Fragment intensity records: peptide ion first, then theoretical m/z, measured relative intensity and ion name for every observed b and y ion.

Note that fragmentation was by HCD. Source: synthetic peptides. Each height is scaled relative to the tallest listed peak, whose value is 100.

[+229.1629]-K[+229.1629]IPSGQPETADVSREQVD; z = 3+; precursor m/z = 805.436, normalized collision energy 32
233.1132[3] = y2
294.2177[12] = b1^2+
350.7597[28] = b2^2+
399.2861[1] = b3^2+
442.8021[11] = b4^2+
471.3128[15] = b5^2+
535.3422[100] = b6^2+
583.8685[3] = b7^2+
587.4281[15] = b1
646.3155[2] = y5
648.3898[29] = b8^2+
673.3151[9] = y12^2+
698.9136[11] = b9^2+
700.5121[17] = b2
733.3475[9] = y6
734.4322[4] = b10^2+
791.9457[30] = b11^2+
832.4159[24] = y7
841.4799[5] = b12^2+
857.8976[1] = y16^2+
884.5970[2] = b4
884.9959[2] = b13^2+
941.6184[4] = b5
947.4429[8] = y8
1018.4800[9] = y9
1069.6770[17] = b6
1091.5970[2] = b16^2+
1119.5277[14] = y10
1248.5702[5] = y11
1345.6230[20] = y12
1714.7878[2] = y16

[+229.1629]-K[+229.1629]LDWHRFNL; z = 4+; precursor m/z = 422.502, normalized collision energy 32
132.1019[3] = y1
294.2177[3] = b1^2+
343.6903[4] = y5^2+
350.7597[3] = b2^2+
408.2732[100] = b3^2+
432.2643[9] = b6^3+
436.7299[4] = y6^2+
481.2871[3] = b7^3+
501.3128[3] = b4^2+
519.3015[16] = b8^3+
549.3143[7] = y4
569.8423[2] = b5^2+
686.3733[6] = y5

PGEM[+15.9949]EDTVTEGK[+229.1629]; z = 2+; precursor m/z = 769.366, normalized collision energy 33
155.0815[8] = b2
284.1241[23] = b3
376.2757[18] = y1
431.1595[18] = b4
433.2972[53] = y2
560.2021[16] = b5
562.3398[28] = y3
663.3875[100] = y4
675.2290[22] = b6
762.4559[38] = y5
776.2767[5] = b7
863.5035[41] = y6
875.3452[7] = b8
976.3928[3] = b9
978.5305[27] = y7
1107.5731[16] = y8
1254.6085[3] = y9

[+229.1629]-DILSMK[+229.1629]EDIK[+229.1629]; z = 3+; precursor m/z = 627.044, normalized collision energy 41
345.1971[100] = b1
376.2757[41] = y1
458.2812[45] = b2
489.3598[66] = y2
545.8472[5] = y5^2+
571.3653[33] = b3
573.8515[5] = b6^2+
604.3867[19] = y3
611.3675[5] = y6^2+
638.3728[5] = b7^2+
654.8835[12] = y7^2+
658.3973[30] = b4
695.8862[46] = b8^2+
711.4255[10] = y8^2+
733.4293[16] = y4
752.4283[3] = b9^2+
767.9676[10] = y9^2+
789.4378[9] = b5
1221.7277[2] = y6
1308.7598[3] = y7
1390.7653[2] = b8

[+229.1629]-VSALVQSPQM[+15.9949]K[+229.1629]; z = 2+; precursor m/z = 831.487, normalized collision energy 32
329.2386[66] = b1
376.2757[34] = y1
416.2707[40] = b2
487.3078[74] = b3
523.3112[7] = y2
600.3918[100] = b4
651.3697[2] = y3
699.4603[72] = b5
748.4225[29] = y4
827.5188[52] = b6
835.4545[18] = y5
914.5508[42] = b7
963.5131[12] = y6
1062.5815[8] = y7
1139.6622[6] = b9
1175.6655[3] = y8
1246.7026[2] = y9
1286.6976[1] = b10
1333.7347[7] = y10

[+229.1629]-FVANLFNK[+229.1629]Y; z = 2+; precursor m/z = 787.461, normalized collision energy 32
377.2386[100] = b1
476.3070[77] = b2
539.3391[31] = y2
547.3442[48] = b3
653.3820[45] = y3
661.3871[65] = b4
696.9238[65] = b8^2+
774.4711[65] = b5
800.4504[73] = y4
913.5345[33] = y5
921.5396[34] = b6
1027.5774[51] = y6
1035.5825[20] = b7
1098.6145[78] = y7
1197.6830[62] = y8

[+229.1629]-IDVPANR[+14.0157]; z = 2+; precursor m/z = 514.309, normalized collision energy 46
189.1346[46] = y1
303.1775[4] = y2
343.2543[11] = b1
374.2146[2] = y3
458.2812[100] = b2
471.2674[18] = y4
557.3496[39] = b3
570.3358[38] = y5
654.4024[5] = b4
685.3628[6] = y6
725.4395[4] = b5

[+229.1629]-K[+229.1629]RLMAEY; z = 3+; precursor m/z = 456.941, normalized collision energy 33
182.0812[100] = y1
294.2177[8] = b1^2+
311.1237[2] = y2
372.2682[12] = b2^2+
428.8103[3] = b3^2+
494.3305[20] = b4^2+
529.8491[23] = b5^2+
594.3704[68] = b6^2+

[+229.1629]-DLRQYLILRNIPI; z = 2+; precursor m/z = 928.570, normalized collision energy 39
132.1019[1] = y1
229.1547[96] = y2
342.2387[2] = y3
345.1971[56] = b1
458.2812[13] = b2
509.7978[25] = b6^2+
566.3398[27] = b7^2+
612.3828[7] = y5
614.3823[12] = b3
622.8818[15] = b8^2+
699.9326[41] = y11^2+
700.9324[18] = b9^2+
742.4409[3] = b4
756.4747[100] = y12^2+
757.9539[12] = b10^2+
814.4959[3] = b11^2+
838.5509[7] = y7
863.0223[2] = b12^2+
905.5042[2] = b5
951.6349[6] = y8
1018.5883[5] = b6
1131.6724[5] = b7
1242.7568[10] = y10
1244.7565[4] = b8
1511.9420[1] = y12

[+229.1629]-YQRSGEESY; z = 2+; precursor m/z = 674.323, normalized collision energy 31
182.0812[33] = y1
269.1132[33] = y2
393.2336[17] = b1
475.7483[50] = b6^2+
521.2921[8] = b2
540.2696[100] = b7^2+
583.7856[58] = b8^2+
955.4116[17] = y8

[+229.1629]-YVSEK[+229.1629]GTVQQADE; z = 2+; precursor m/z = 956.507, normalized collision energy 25
263.0874[1] = y2
393.2336[8] = b1
462.1831[4] = y4
492.3019[8] = b2
579.3340[2] = b3
590.2416[9] = y5
612.3555[2] = b7^2+
661.8896[11] = b8^2+
689.3101[2] = y6
708.3766[7] = b4
725.9189[19] = b9^2+
760.3937[1] = y12^2+
789.9482[38] = b10^2+
825.4668[45] = b11^2+
847.3792[2] = y8
882.9803[100] = b12^2+
1065.6345[4] = b5
1420.7117[2] = y11
1450.8306[2] = b9